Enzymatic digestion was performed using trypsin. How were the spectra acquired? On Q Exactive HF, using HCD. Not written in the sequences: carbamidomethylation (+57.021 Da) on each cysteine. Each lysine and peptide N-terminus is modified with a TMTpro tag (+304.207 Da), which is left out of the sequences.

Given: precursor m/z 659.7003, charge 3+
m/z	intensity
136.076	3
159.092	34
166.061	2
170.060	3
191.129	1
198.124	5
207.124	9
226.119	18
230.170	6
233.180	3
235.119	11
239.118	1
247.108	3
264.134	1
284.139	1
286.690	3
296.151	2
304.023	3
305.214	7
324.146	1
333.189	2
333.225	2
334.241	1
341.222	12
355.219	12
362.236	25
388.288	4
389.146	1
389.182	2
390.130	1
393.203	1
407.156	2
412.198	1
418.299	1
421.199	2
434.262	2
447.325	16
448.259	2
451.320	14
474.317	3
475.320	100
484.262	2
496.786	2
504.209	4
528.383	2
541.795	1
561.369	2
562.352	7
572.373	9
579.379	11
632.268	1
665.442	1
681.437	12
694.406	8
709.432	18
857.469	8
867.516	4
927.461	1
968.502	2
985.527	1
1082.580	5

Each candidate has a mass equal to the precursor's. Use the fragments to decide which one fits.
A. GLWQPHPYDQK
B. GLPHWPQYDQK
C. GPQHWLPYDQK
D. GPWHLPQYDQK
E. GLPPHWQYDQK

Candidate B.

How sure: very high
Fragment assignments: Imm-Y at 136.076, Imm-W at 159.092, internal-PQ-CO at 198.124, internal-PH-CO at 207.124, internal-PQ at 226.119, internal-PH at 235.119, internal-WP at 284.139, internal-HW-CO at 296.151, whole tag at 305.214, internal-HW at 324.146, a1 at 334.241, b4^2 at 355.219, b1 at 362.236, internal-PQY at 389.182, internal-QYD at 407.156, internal-WPQ at 412.198, internal-PHW at 421.199, a2 at 447.325, b5^2 at 448.259, y1 at 451.320, b2 at 475.320, y5-H2O^2 at 484.262, b6^2 at 496.786, internal-PQYD at 504.209, y6^2 at 541.795, y2-H2O at 561.369, y2-NH3 at 562.352, b3 at 572.373, y2 at 579.379, internal-PQYDQ at 632.268, a4 at 681.437, y3 at 694.406, b4 at 709.432, y4 at 857.469, y5-NH3 at 968.502, y5 at 985.527, y6 at 1082.580